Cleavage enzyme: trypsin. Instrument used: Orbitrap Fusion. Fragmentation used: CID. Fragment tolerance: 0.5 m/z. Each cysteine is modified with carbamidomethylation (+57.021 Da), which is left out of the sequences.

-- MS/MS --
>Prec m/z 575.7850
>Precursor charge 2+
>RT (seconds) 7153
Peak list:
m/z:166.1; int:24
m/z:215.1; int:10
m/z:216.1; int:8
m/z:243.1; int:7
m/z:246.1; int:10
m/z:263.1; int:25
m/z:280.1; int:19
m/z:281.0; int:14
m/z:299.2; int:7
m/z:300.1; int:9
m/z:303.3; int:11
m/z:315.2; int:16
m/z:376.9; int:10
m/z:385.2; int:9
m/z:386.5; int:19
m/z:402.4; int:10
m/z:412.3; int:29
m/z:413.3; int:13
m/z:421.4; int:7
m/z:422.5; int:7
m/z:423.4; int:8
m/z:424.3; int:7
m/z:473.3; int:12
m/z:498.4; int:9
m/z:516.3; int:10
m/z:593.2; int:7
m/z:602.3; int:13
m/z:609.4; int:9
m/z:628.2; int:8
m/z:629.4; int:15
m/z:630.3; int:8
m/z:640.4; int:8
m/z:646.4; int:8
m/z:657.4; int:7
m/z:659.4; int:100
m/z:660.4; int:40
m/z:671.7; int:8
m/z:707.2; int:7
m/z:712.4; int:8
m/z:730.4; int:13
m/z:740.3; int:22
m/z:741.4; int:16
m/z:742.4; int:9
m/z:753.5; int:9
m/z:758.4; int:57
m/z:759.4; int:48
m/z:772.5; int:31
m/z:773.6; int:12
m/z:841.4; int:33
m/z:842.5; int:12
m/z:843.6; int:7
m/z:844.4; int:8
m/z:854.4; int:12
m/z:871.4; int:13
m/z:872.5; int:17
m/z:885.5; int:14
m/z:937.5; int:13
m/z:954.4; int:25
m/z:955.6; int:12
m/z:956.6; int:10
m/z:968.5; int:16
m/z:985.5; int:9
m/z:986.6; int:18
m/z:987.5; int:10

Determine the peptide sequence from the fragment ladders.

With m/z 575.7850 and charge 2+, the precursor has a neutral mass of 1149.555 Da.

b ladder, read from the N-terminal end, beginning with a proton (1.007):
b2 243.1: +242.1 = a gap consistent with E + L/I, or K/Q + N
b3 300.1: +57.0 = G
b4 413.3: +113.2 = L/I
b6 629.4: +216.1 = a gap consistent with D + T, or E + S
b7 758.4: +129.0 = E
b8 871.4: +113.0 = L/I
b9 985.5: +114.1 = N
From the end of the b ladder to the whole peptide (MH+, less water): 147.1 = F

That gives {242.1}GL{216.1}ELNF; these steps do not settle the rest. Leu and Ile weigh the same, so both are written L.

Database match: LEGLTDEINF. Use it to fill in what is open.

- LE: calculated 242.127, observed 242.1
- TD: calculated 216.075, observed 216.1
The peptide's calculated mass is 1149.555 Da.

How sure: 0.99
Matched peaks:
  166.1 y1
  215.1 a2
  243.1 b2
  263.1 y2-NH3
  280.1 y2
  300.1 b3
  385.2 a4
  413.3 b4
  629.4 b6
  630.3 b6 13C
  730.4 a7
  740.3 b7-H2O
  758.4 b7
  871.4 b8
  968.5 b9-NH3
  985.5 b9